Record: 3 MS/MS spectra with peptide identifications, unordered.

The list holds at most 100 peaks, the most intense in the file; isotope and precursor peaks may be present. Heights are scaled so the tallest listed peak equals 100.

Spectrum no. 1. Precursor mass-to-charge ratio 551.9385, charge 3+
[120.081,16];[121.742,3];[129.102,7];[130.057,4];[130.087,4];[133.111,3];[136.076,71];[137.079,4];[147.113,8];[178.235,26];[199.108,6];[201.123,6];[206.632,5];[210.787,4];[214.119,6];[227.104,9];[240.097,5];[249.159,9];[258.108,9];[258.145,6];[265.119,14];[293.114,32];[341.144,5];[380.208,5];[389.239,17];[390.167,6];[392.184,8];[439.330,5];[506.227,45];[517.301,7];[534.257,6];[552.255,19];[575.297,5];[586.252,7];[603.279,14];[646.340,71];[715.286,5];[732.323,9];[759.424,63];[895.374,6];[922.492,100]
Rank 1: YEVNPEYIEQLEK
Confidence in the match: 99%
PTMs: none | Calculated monoisotopic mass: 1652.7934 Da
Labelled peaks:
129.10: y(1)-H2O
130.09: y(1)-NH3
136.08: imm Y
137.08: imm Y isotope
147.11: y(1)
199.11: internal PE-CO
214.12: internal VN
227.10: internal PE
240.10: internal EQ-H2O
258.11: internal EQ
258.15: y(2)-H2O
265.12: a(2)
293.11: b(2)
341.14: internal NPE
389.24: y(3)
390.17: internal PEY
392.18: b(3)
506.23: b(4)
517.30: y(4)
534.26: internal YIEQ
586.25: b(5)-NH3
603.28: b(5)
646.34: y(5)
715.29: b(6)-NH3
732.32: b(6)
759.42: y(6)
895.37: b(7)
922.49: y(7)

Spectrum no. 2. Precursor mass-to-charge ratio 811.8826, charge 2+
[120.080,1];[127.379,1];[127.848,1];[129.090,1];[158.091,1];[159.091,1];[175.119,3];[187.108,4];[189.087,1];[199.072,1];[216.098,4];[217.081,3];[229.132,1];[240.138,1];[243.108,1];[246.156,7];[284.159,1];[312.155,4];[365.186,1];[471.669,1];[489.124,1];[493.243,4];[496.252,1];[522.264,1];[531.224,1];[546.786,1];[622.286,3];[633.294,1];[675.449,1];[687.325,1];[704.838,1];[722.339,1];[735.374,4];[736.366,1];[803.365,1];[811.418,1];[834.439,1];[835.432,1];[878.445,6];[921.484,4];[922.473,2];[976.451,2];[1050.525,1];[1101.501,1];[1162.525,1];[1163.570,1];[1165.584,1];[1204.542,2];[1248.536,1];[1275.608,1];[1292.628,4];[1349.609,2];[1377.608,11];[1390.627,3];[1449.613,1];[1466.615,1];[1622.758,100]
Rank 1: SQWEVDRAEFEAR
Confidence in the match: 90%
PTMs: none | Calculated monoisotopic mass: 1621.7485 Da
Labelled peaks:
120.08: imm F
158.09: y(1)-NH3
159.09: imm W
175.12: y(1)
199.07: b(2)-NH3
216.10: b(2)
229.13: y(2)-NH3
246.16: y(2)
522.26: y(4)
531.22: b(4)
633.29: y(5)-H2O
722.34: y(6)
803.37: prec-NH3²⁺
878.45: y(7)
976.45: y(8)-NH3
1101.50: b(9)
1204.54: y(10)-NH3
1349.61: a(11)
1377.61: b(11)
1390.63: y(11)-NH3
1622.76: prec

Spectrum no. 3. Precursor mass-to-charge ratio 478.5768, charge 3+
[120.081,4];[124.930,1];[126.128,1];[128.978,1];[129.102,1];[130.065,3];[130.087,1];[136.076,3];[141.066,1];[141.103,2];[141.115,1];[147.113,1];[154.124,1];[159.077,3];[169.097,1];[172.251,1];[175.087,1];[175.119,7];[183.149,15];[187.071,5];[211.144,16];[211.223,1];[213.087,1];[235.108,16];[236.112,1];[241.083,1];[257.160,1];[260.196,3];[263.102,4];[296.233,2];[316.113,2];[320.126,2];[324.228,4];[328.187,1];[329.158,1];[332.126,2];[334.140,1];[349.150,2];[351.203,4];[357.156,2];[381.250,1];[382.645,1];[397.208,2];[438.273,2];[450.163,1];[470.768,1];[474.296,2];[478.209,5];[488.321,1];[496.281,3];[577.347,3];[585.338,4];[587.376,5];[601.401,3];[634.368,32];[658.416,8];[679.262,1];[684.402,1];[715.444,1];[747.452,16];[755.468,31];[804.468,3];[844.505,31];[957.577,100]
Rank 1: DFGEETPALDVLK
Confidence in the match: 99%
PTMs: none | Calculated monoisotopic mass: 1432.7086 Da
Labelled peaks:
120.08: imm F
129.10: y(1)-H2O
130.09: y(1)-NH3
147.11: y(1)
235.11: a(2)
236.11: a(2) isotope
260.20: y(2)
263.10: b(2)
316.11: internal GEE
320.13: b(3)
328.19: internal LDV
334.14: internal FGE
397.21: internal PALD
474.30: y(4)
496.28: internal PALDV
587.38: y(5)
658.42: y(6)
679.26: b(6)
755.47: y(7)

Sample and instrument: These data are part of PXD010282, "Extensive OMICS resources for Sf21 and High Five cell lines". Species listed for the study: Spodoptera frugiperda and Trichoplusia ni. Protease used: trypsin. Processing: isotope clusters collapsed and converted to charge 1; other peaks left as measured.